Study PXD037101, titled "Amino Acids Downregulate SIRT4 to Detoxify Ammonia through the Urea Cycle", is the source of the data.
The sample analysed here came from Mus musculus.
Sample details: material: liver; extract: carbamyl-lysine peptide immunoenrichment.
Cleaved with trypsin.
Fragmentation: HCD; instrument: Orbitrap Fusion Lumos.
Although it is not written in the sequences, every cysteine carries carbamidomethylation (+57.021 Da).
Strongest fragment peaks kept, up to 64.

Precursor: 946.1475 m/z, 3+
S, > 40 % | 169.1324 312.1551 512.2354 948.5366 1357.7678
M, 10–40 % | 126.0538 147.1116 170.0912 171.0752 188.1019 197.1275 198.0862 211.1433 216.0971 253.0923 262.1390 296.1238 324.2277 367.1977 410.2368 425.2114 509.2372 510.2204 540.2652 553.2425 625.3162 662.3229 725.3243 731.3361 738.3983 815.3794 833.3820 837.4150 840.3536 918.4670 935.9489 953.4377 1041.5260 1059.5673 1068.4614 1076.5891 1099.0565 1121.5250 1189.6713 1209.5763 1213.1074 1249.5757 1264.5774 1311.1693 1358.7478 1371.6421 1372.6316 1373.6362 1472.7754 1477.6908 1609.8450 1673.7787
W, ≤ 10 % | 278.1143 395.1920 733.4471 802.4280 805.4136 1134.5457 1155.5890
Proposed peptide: QSPVDIDTATAQHDPALQPLLISYDK (99%)
Formula: C125H198N32O43; Mass error: -3.0 ppm; Share of listed intensity explained: 67%; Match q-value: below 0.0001; Neutral mass: 2835.421 Da; Stretches of unproven order: Q1-S2, P3-V4, T8-Q12, P15-A16, P19-L20, S23-Y24
Peak assignments:
* 147.1116 = y1
* 169.1324 = int(PV-CO)
* 188.1019 = a2
* 197.1275 = int(PV)
* 198.0862 = b2-H2O
* 211.1433 = int(PL)
* 216.0971 = b2
* 253.0923 = int(HD)
* 262.1390 = y2
* 296.1238 = b3-NH3
* 312.1551 = int(PVD)
* 324.2277 = int(PLL)
* 395.1920 = b4-NH3
* 410.2368 = int(PALQ)
* 509.2372 = b5-H2O
* 510.2204 = b5-NH3
* 512.2354 = y4
* 540.2652 = int(PVDID)
* 625.3162 = y5
* 731.3361 = b14-H2O++
* 738.3983 = y6
* 815.3794 = b16-H2O++
* 935.9489 = b18-H2O++
* 948.5366 = y8
* 1041.5260 = y19++
* 1059.5673 = y9-NH3
* 1076.5891 = y9
* 1099.0565 = y20++
* 1155.5890 = y21++
* 1189.6713 = y10
* 1209.5763 = b12-H2O
* 1213.1074 = y22++
* 1311.1693 = y24++
* 1357.7678 = y12
* 1472.7754 = y13
* 1609.8450 = y14